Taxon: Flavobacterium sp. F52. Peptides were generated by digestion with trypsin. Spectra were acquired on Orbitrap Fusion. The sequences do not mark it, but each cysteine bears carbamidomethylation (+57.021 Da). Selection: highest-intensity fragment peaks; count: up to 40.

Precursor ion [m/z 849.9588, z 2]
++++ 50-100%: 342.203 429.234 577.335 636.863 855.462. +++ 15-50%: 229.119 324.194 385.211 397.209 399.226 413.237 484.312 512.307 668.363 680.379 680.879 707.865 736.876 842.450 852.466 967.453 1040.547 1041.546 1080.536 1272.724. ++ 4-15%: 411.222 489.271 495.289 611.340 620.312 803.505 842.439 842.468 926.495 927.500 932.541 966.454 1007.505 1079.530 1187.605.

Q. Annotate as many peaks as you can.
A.
mz,ion
397.209,y3
399.226,b4
484.312,a5
512.307,b5
611.340,y5
855.462,y7
926.495,y8
1040.547,y9
1187.605,y10

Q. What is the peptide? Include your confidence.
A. {"VLADIFNAPFTLYSK": 0.99}

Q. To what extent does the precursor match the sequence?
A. The error is +0.1 ppm, given a calculated m/z of 849.9587.

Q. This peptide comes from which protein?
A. Succinylglutamate desuccinylase / Aspartoacylase family protein (BB050_01836, A0AAC9D1Z7, Flavobacterium anhuiense), residues 166 to 180; it is shared, with other genes numbering 1.